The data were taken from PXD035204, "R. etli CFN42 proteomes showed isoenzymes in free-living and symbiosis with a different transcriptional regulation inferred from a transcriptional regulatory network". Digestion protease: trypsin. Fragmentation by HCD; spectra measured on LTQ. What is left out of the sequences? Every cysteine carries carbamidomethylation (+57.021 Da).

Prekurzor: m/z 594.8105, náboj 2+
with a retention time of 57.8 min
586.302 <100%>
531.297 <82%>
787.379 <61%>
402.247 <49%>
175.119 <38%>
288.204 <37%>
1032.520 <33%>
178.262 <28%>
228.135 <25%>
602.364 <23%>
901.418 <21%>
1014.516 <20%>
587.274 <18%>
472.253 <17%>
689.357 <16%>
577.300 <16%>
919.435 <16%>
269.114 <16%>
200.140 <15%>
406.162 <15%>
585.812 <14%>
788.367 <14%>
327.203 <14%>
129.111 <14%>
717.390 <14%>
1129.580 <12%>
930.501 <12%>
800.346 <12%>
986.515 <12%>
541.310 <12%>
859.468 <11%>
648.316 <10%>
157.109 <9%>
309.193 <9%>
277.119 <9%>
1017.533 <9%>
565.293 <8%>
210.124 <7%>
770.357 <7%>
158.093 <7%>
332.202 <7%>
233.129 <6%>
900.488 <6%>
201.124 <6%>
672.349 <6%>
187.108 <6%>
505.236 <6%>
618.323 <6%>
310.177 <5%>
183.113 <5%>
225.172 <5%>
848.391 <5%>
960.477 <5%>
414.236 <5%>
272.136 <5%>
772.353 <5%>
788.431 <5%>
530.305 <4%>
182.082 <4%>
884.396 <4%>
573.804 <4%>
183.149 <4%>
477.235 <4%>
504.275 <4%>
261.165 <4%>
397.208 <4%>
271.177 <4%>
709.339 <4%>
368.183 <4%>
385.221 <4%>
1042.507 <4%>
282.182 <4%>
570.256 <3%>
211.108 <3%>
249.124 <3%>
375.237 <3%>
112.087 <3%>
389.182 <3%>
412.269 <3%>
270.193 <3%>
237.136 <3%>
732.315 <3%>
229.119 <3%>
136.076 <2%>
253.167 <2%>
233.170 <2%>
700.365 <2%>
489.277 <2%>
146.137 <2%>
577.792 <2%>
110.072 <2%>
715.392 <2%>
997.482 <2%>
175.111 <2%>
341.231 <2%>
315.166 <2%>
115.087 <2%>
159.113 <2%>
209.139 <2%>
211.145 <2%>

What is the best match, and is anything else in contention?
RLAAEMDNLR
Chance of being right: 99%
Could also be: -

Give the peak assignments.
112.087 = Imm-R-NH3, 157.109 = y1-H2O, 158.093 = y1-NH3, 175.119 = y1, 200.140 = internal NL-CO, 228.135 = internal NL, 253.167 = b2-NH3, 270.193 = b2, 271.177 = y2-NH3, 288.204 = y2, 341.231 = b3, 385.221 = y3-NH3, 389.182 = y6++, 402.247 = y3, 412.269 = b4, 541.310 = b5, 585.812 = p-H2O++, 586.302 = p-NH3++, 648.316 = y5, 672.349 = b6, 770.357 = b7-NH3, 787.379 = b7, 848.391 = y7, 884.396 = b8-NH3, 901.418 = b8, 919.435 = y8, 986.515 = a9, 997.482 = b9-NH3, 1014.516 = b9, 1032.520 = y9

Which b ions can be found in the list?
b2, b3, b4, b5, b6, b7, b8 and b9.

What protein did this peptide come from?
Protein GrpE (grpE, Q2KD99), residues 57 to 66.

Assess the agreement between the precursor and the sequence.
The calculated m/z equals 594.8113; accordingly, the error equals -1.4 ppm.